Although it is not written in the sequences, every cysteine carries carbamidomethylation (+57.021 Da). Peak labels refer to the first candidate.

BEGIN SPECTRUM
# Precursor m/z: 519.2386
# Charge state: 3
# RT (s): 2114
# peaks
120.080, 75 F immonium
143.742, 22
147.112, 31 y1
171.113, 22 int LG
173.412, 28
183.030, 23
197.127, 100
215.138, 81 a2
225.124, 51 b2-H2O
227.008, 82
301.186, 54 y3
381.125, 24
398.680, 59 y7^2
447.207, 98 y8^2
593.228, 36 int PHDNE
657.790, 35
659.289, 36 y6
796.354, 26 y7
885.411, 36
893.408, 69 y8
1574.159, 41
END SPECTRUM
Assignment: ELGDFTPHDNEPGK 0.90
Calculated mass: 1554.6951 Da | Error: -0.7 ppm | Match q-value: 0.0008 | Species: Homo sapiens | Residues whose order the peaks leave open: E1-T6, D9-E11, P12-G13

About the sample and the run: The sample originates from Homo sapiens. Conditions of this sample: treatment: bait: KAT6A-TIF2 fusion. Protease used: trypsin. The measurements used Orbitrap Exploris 480 as the mass spectrometer and HCD for fragmentation.